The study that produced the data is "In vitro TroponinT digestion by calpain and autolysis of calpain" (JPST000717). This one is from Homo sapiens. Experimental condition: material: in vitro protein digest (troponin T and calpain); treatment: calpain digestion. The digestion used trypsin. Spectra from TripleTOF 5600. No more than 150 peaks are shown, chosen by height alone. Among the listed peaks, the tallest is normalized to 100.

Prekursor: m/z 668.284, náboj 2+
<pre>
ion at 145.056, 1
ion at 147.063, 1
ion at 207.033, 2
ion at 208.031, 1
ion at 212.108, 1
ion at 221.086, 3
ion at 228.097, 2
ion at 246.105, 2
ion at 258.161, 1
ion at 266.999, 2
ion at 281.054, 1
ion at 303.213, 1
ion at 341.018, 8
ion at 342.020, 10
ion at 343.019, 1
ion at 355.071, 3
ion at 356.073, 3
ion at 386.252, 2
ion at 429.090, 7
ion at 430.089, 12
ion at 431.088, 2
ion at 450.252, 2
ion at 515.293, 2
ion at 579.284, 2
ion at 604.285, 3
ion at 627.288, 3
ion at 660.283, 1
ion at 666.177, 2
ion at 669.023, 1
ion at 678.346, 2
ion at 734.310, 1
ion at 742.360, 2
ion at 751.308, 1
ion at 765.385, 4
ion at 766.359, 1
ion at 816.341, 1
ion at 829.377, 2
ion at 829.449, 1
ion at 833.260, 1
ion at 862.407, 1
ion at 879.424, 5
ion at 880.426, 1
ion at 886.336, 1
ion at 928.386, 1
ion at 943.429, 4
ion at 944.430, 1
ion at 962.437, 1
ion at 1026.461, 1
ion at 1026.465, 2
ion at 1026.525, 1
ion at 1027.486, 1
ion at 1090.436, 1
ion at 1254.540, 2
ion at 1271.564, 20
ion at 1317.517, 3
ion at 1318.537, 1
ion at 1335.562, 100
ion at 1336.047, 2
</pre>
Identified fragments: 228.097 (b3-H2O); 246.105 (b3); 303.213 (y2); 386.252 (y3-CH4SO); 450.252 (y3); 515.293 (y4-CH4SO); 579.284 (y4); 742.360 (y5); 765.385 (y6-CH4SO); 829.377 (y6); 879.424 (y7-CH4SO); 880.426 (y7-CH4SO iso1); 886.336 (b8); 943.429 (y7); 944.430 (y7 iso1); 1026.465 (y8-CH4SO); 1335.562 (parent)
Suggested sequence: SGTM(ox)NSYEM(ox)RK, probability 0.90
Modifications: oxidation on M4 and oxidation on M9 | Molecular formula: C52H86N16O21S2 | Calculated mass: 1334.5595 Da | Bond coverage: 7 of 10 | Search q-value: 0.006 | Species: Homo sapiens | Measured neutral mass: 1334.553 Da